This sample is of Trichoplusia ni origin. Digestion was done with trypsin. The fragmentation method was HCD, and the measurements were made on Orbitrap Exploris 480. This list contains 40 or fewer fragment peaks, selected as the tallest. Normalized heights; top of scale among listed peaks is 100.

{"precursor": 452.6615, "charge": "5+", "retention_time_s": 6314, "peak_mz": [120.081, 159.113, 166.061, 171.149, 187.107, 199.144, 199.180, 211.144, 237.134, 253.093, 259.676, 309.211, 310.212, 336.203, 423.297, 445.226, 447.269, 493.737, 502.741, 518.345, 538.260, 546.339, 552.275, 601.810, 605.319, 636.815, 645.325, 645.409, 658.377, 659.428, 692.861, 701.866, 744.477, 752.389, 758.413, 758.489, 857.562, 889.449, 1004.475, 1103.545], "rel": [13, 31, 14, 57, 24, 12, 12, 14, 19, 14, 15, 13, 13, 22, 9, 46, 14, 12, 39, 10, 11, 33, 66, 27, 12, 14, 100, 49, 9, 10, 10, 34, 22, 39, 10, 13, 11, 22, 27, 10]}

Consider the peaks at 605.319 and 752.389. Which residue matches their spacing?
The residue matching the gap of 147.070 is phenylalanine (F), residue mass 147.068.

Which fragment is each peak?
605.319: y5
752.389: y6
889.449: y7
445.226: y7++
1004.475: y8
502.741: y8++
1103.545: y9
552.275: y9++
601.810: y10++
645.325: y11++
701.866: y12++
758.413: y13++
199.144: b2
645.409: b6
744.477: b7
857.562: b8
187.107: y2-NH3
493.737: y8-H2O++
636.815: y11-NH3++
692.861: y12-H2O++
171.149: a2
211.144: int(PL)
237.134: int(VH)
253.093: int(DH)
310.212: int(PLV)
336.203: int(VVH)
423.297: int(PLVL)
447.269: int(VHPL)
120.081: Imm-F

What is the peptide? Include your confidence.
VVVHPLVLLSVVDHFNRMGK (very strong, 99%)

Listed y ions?
y5, y6, y7, y8, y9, y10, y11, y12 and y13.

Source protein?
26S proteasome non-ATPase regulatory subunit 7 (LOC113501489, A0A7E5WCL4), residues 11 to 30.